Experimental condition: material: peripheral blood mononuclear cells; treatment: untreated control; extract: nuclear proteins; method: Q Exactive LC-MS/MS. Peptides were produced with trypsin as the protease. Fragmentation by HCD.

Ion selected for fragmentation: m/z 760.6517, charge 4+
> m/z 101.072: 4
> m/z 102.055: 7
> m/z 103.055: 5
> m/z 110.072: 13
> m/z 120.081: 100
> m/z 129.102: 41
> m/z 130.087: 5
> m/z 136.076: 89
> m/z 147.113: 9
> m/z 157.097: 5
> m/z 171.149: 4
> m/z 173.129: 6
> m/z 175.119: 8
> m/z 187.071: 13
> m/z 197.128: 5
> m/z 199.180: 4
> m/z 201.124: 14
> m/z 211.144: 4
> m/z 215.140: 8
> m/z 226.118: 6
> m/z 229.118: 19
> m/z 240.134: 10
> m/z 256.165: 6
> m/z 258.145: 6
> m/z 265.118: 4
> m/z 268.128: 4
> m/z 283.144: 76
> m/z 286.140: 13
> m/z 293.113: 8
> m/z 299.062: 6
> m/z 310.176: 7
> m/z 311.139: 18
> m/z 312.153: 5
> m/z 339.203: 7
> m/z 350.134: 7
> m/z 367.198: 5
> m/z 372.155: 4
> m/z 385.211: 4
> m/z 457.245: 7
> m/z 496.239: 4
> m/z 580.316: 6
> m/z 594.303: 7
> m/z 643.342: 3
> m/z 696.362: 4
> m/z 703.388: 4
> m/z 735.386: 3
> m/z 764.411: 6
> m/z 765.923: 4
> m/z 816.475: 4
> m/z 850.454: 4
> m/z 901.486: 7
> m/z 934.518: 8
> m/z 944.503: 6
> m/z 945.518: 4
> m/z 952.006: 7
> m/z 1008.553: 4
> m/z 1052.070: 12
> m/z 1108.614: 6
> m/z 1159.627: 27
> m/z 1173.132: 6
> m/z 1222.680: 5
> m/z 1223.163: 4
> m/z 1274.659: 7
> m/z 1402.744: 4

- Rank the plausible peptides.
  FYEGVVELSLTAAEKKDPQGLGLHFYK [99%]

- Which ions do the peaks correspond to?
  101.07 Q immonium, 102.06 E immonium, 110.07 H immonium, 120.08 F immonium, 129.10 y1-18, 130.09 y1-17, 136.08 Y immonium, 147.11 y1, 157.10 int(GV), 173.13 int(LS-28), 187.07 int(EG), 197.13 int(LT-18), 201.12 int(LS), 215.14 int(LT), 226.12 int(PQ), 229.12 int(VE), 240.13 int(EK-18), 256.17 int(GVV), 258.15 int(EK), 265.12 int(YE-28), 268.13 int(EGV-18), 283.14 a2, 286.14 int(EGV), 293.11 int(YE), 310.18 y2, 311.14 b2, 350.13 int(YEG), 385.21 int(EGVV), 457.25 y3, 580.32 y10^2, 594.30 y4, 764.41 y6, 765.92 y13^2, 901.49 y16^2, 934.52 y8, 952.01 y17^2, 1008.55 y18^2, 1052.07 y19^2, 1108.61 y20^2, 1159.63 y10, 1173.13 y21^2, 1222.68 y22^2, 1274.66 y11, 1402.74 y12

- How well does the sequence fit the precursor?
  m/z (calc) = 760.6511; error = +0.8 ppm.

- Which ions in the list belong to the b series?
  b2.

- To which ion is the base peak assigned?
  The ion F immonium accounts for m/z 120.081: the immonium ion of phenylalanine.